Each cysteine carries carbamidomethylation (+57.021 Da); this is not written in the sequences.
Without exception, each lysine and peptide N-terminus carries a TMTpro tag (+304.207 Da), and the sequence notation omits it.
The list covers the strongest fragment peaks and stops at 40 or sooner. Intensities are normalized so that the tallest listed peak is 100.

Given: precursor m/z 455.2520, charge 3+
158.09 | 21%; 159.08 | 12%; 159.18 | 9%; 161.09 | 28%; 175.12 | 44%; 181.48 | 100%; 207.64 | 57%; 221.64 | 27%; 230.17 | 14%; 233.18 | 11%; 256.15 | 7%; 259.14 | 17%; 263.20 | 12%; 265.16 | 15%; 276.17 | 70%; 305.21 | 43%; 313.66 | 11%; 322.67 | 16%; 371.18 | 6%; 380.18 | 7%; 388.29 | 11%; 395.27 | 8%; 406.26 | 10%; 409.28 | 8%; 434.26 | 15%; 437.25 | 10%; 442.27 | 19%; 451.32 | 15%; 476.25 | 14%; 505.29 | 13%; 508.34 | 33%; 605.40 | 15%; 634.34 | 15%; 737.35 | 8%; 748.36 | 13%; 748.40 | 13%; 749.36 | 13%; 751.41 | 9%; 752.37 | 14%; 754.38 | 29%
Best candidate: HSDDPGK
Est. probability: 99%
Other possibilities: none found
Modified residues: only the fixed ones; Formula: C46[13C]14H96N12[15N]4O19; Monoisotopic mass: 1362.7389 Da; Precursor error: -3.4 ppm; Intensity explained: 26%; Cleavages seen: 6 of 6; Protein match: PHD finger protein 3 (Phf3, B2RQG2); Protein positions: 797-803; Organism: Mus musculus; Order not shown by the fragments: none
Identified fragments: [(305.21, "intact tag"), (508.34, "y2"), (221.64, "b1++"), (442.27, "b1"), (322.67, "b3++"), (451.32, "y1"), (265.16, "b2++"), (605.40, "y3"), (313.66, "b3-H2O++"), (380.18, "b4++"), (256.15, "b2-H2O++"), (371.18, "b4-H2O++")]

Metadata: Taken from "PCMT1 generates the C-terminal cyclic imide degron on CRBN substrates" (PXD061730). Species listed for the study: Homo sapiens and Mus musculus. Recorded for this sample: run type: fraction series; material: hippocampus; tmt channels: wild type and Crbn knockout mice (4 each); fraction: 10. Protease: trypsin. The spectra come from Orbitrap Eclipse, and fragmentation was by HCD.